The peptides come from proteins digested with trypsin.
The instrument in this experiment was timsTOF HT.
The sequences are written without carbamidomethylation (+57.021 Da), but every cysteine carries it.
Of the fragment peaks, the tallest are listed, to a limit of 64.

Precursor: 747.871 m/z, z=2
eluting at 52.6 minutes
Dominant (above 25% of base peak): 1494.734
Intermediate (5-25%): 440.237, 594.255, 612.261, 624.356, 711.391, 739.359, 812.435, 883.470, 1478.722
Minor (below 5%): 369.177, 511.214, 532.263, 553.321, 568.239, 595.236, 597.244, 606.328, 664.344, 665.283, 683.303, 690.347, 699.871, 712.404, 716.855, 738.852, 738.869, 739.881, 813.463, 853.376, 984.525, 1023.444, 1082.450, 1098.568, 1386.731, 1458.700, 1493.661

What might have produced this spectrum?
[-17.0265]-QGDLNTATSALGHAR
Conf.: 99%

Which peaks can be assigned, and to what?
440.237 -> y4, 511.214 -> b5, 553.321 -> y5, 594.255 -> b6-H2O, 595.236 -> b6-NH3, 606.328 -> y12++, 612.261 -> b6, 624.356 -> y6, 665.283 -> b7-H2O, 683.303 -> b7, 711.391 -> y7, 738.869 -> p-H2O++, 739.359 -> p-NH3++, 812.435 -> y8, 853.376 -> b9-H2O, 883.470 -> y9, 984.525 -> y10, 1098.568 -> y11, 1494.734 -> p

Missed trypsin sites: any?
No missed cleavages.